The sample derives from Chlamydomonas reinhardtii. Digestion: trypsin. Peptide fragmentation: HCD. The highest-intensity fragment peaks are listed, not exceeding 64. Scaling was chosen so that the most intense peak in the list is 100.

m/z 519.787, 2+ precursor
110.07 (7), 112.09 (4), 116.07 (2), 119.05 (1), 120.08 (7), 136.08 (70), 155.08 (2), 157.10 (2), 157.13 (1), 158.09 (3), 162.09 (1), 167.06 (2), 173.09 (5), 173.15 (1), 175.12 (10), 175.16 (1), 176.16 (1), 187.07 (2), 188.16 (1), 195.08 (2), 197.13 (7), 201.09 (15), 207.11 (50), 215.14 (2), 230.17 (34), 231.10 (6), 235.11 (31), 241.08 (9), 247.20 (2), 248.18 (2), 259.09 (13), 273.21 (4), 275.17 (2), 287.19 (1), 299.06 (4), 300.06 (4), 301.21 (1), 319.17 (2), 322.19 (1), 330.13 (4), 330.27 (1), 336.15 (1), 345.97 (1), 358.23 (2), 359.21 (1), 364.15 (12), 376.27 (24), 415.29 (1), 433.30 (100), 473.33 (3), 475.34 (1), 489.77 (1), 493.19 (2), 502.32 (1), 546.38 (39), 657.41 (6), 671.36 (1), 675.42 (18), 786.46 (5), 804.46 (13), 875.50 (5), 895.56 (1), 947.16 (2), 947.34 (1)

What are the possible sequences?
YAEEIGK(tmt) (high)

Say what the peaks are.
y2 433.30
imm Y 136.08
a2 207.11
y3 546.38
intact tag 230.17
b2 235.11
y1 376.27
y4 675.42
int(AE) 201.09
int(EE) 259.09
y5 804.46
b3 364.15
int(EE-H2O) 241.08
y4-H2O 657.41
int(EE-CO) 231.10
y6 875.50
y5-H2O 786.46
int(AE-CO) 173.09
int(AEE) 330.13
b4 493.19
y2-H2O 415.29
a3 336.15